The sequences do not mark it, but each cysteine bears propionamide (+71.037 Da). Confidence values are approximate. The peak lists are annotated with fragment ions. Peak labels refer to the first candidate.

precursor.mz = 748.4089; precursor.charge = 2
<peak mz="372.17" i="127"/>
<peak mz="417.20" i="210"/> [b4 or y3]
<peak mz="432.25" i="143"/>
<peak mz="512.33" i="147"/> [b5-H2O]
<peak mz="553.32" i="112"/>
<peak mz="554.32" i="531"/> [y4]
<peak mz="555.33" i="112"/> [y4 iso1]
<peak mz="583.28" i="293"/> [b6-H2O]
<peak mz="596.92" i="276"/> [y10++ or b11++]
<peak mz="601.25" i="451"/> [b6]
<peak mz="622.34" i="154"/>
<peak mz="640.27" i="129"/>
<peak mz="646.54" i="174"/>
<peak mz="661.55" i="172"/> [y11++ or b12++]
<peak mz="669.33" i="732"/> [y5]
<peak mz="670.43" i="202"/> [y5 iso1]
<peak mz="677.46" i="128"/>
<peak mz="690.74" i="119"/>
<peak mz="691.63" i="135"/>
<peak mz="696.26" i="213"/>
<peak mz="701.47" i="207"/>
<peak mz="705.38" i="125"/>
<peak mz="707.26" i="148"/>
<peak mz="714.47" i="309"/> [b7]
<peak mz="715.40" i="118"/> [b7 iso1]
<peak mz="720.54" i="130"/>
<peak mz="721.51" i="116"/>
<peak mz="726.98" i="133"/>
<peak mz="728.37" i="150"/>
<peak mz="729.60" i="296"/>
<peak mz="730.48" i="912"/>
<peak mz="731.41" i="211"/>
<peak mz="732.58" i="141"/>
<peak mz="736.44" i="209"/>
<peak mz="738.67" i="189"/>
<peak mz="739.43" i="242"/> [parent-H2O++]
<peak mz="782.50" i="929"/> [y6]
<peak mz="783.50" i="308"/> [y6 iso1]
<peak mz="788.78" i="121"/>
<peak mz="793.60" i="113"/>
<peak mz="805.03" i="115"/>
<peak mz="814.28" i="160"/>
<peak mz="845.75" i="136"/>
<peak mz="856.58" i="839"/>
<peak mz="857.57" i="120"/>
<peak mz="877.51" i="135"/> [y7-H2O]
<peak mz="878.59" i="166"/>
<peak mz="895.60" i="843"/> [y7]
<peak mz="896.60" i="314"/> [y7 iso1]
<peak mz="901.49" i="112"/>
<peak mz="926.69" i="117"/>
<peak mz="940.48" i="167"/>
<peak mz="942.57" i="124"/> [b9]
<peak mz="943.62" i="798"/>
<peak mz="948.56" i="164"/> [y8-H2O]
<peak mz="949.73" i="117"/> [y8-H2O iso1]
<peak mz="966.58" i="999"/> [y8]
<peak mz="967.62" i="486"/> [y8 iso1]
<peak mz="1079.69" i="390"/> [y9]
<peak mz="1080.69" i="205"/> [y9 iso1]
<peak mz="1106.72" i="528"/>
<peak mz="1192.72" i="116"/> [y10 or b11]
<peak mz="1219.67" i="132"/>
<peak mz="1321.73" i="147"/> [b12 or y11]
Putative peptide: SSELLAILDHIER, 99%
Monoisotopic mass: 1494.8042 Da | Error: -0.6 ppm | Neutral mass: 1494.803 Da

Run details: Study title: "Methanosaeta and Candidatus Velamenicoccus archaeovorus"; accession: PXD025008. Sample conditions: run type: fraction series; organism: Methanosaeta and Candidatus Velamenicoccus archaeovorus (enrichment culture); material: cells; medium: methanogenic medium with limonene as carbon source; extract: 10 000 S pellet (10kS cells); fraction: gel slice 02. Digestion of the proteins employed trypsin. Measured on LTQ Orbitrap Velos (CID). Fragments were measured at unit resolution, so match them within 0.5 m/z.